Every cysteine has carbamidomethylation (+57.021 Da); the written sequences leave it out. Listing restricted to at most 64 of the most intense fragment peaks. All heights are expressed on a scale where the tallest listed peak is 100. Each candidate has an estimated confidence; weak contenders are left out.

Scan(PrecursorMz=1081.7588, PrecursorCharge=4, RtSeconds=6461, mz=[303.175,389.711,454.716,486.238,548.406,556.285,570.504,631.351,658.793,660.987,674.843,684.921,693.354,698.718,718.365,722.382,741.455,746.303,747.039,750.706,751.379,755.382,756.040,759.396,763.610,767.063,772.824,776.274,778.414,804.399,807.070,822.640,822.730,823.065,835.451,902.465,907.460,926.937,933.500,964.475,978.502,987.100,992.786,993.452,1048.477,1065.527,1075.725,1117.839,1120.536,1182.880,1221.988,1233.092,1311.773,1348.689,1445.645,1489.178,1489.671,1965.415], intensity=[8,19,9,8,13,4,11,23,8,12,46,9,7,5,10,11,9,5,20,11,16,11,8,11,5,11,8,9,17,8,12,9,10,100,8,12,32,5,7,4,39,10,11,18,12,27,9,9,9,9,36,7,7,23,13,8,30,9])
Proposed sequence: HLLHAEEGTWLNIDGFHMGIGGDDSWSPSVSAEFQLSAGR
Probability: 0.60
Observed mass: 4323.006 Da
Explained peaks: 303.175 (y3), 389.711 (y7++), 631.351 (y6), 674.843 (y13++), 718.365 (y14++), 778.414 (y7), 907.460 (y8), 978.502 (y9), 992.786 (b27+++), 1065.527 (y10), 1182.880 (b33+++), 1348.689 (y13)

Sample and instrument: The sample was prepared from Arabidopsis thaliana. Enzymatic digestion was performed using trypsin. MS instrument: maXis.